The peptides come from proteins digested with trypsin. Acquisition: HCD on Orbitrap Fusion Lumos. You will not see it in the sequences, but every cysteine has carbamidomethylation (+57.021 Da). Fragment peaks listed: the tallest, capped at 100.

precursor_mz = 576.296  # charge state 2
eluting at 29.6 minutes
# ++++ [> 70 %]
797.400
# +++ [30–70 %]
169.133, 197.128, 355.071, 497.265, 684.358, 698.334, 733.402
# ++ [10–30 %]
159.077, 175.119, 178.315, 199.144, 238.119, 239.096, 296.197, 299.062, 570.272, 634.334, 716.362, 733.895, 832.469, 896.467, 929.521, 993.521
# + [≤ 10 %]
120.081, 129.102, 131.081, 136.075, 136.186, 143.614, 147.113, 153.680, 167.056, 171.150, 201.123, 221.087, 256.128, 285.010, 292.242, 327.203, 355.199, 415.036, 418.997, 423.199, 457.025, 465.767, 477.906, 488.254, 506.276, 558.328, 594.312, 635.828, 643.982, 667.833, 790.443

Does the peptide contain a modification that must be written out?
Yes, the peptide has oxidation on M8.

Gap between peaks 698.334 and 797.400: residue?
The gap comes to 99.066. The residue that fits is valine (V), residue mass 99.068.

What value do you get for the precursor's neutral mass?
1150.577 Da, found by subtracting 1.00728 from the m/z and multiplying the difference by 2.

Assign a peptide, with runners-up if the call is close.
ASPVVQFM(ox)TR, 99%

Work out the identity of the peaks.
Imm-F 120.08
a2+ 131.08
b2+ 159.08
y1+ 175.12
b3-H2O+ 238.12
b3+ 256.13
internal PVV 296.20
a4+ 327.20
b4+ 355.20
y3+ 423.20
y8-H2O++ 488.25
y8++ 497.27
y4-CH4SO+ 506.28
y4+ 570.27
y5-CH4SO+ 634.33
y5+ 698.33
y6-CH4SO+ 733.40
y6+ 797.40
y7-CH4SO+ 832.47
y7+ 896.47
y8-CH4SO+ 929.52
y8+ 993.52

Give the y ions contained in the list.
y1, y3, y4, y5, y6, y7 and y8.

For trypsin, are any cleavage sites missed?
No missed cleavages.

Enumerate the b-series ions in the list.
b2, b3 and b4.